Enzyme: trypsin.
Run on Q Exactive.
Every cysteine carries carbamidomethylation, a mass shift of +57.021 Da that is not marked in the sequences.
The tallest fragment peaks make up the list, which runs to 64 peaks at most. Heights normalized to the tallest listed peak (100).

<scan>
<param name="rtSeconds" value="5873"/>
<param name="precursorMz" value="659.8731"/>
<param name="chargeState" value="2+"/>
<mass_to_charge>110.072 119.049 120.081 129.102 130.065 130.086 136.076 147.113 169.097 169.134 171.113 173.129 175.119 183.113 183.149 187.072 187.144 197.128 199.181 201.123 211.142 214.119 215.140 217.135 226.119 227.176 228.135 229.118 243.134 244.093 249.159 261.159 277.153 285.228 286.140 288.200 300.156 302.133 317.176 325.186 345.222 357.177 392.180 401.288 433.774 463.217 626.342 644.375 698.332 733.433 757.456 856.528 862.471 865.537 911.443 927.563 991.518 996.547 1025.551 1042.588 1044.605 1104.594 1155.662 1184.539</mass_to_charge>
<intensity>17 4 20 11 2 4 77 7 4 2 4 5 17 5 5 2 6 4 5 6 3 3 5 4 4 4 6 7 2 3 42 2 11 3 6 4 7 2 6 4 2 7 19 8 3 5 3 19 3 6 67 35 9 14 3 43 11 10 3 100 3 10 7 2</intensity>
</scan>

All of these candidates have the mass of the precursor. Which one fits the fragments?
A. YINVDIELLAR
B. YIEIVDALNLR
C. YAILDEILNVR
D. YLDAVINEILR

YLDAVINEILR, labeled D.

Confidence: 99%
Assignments:
175.119  y1 +R
288.200  y2 +L
401.288  y3 +I
644.375  y5 +NE
757.456  y6 +I
856.528  y7 +V
927.563  y8 +A
1042.588  y9 +D
1155.662  y10 +L
277.153  b2 +YL
392.180  b3 +D
463.217  b4 +A
1025.551  y9-NH3
249.159  a2
171.113  AV internal
187.072  DA internal
199.181  IL-CO internal
201.123  LD-CO internal
215.140  EI-CO internal
227.176  IL internal
228.135  IN internal
229.118  LD internal
243.134  EI internal
244.093  NE internal
286.140  DAV internal
300.156  LDA internal
357.177  INE internal
136.076  imm(Y)